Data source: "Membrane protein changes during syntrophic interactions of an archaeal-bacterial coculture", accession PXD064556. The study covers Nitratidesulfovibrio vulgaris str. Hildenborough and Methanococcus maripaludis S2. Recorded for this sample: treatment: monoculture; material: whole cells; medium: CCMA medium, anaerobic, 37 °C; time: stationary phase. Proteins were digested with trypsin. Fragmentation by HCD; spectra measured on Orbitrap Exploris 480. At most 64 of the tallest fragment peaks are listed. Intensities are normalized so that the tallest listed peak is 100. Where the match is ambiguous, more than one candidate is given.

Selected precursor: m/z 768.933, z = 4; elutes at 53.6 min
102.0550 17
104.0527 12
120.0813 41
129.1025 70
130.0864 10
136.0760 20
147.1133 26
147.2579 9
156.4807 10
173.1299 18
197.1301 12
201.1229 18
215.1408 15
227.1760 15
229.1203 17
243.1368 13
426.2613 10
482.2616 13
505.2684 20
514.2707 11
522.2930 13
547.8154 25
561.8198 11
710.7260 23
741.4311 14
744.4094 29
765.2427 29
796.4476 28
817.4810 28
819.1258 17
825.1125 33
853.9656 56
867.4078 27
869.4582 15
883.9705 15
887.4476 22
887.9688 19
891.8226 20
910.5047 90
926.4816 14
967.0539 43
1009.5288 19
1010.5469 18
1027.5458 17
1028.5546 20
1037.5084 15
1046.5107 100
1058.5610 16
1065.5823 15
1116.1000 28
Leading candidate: EILKNEAAGTLILDALNNFSKPAIEFIK
Conf.: fairly high, 90%
Modified residues: none
Intensity explained: 53%
Bonds covered: 10 of 27
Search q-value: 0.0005
Protein match: DUF2254 domain-containing protein (MMP0005, Q6M1B1)
Measured neutral mass: 3071.703 Da
Order taken from the database: E1-I2, L3-A8, A15-K21, P22-I27
Explained peaks:
| m/z | ion |
|---|---|
| 910.50 | y16++ |
| 129.10 | y1-H2O |
| 853.97 | y15++ |
| 967.05 | y17++ |
| 120.08 | immonium F |
| 817.48 | y7 |
| 796.45 | y14++ |
| 147.11 | y1 |
| 1028.55 | b10 13C |
| 505.27 | b10-H2O++ |
| 1009.53 | b10-H2O |
| 201.12 | internal-LD-CO |
| 102.06 | a1 |
| 229.12 | internal-LD |
| 1027.55 | b10 |
| 1065.58 | y19-NH3++ |
| 215.14 | a2 |
| 869.46 | b8 |
| 227.18 | internal-IL |
| 926.48 | b9 |
| 243.14 | b2 |
| 514.27 | b10++ |
| 561.82 | b11-H2O++ |
| 130.09 | y1-NH3 |